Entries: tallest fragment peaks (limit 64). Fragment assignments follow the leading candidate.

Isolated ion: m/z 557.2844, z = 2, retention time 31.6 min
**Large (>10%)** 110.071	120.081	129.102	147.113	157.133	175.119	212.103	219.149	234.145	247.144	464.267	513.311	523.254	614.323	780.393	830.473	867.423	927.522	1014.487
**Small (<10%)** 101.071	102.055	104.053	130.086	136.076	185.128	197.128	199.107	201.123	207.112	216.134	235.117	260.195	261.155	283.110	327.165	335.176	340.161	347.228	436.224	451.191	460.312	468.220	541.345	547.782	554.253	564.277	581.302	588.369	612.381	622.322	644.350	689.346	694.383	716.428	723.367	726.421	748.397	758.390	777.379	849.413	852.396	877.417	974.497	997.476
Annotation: 147.113: y1 +K | 335.176: y3 +GM | 436.224: y4 +T | 523.254: y5 +S | 622.322: y6 +V | 723.367: y7 +T | 780.393: y8 +G | 867.423: y9 +S | 1014.487: y10 +F | 247.144: b2 +VF | 129.102: y1-H2O | 130.086: y1-NH3 | 849.413: y9-H2O | 997.476: y10-NH3 | 219.149: a2 | 201.123: internal TV | 104.053: immonium M | 120.081: immonium F
Plausible peptides:
* VFSGTVSTGMK (high)
Explained intensity: 56%
Bonds covered: 9 of 10
Observed mass: 1112.554 Da
Stretches of unproven order: G9-M10

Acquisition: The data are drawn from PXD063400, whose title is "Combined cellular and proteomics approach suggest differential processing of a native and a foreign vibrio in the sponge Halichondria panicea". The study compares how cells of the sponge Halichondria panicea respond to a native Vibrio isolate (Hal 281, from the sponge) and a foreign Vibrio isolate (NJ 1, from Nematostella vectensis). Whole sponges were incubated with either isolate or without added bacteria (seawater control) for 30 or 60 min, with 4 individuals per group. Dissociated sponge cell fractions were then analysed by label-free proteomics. Sample details: organism: Halichondria panicea; material: dissociated sponge cells. The sample was digested using trypsin. Spectra were acquired by HCD fragmentation; the instrument was Q Exactive Plus.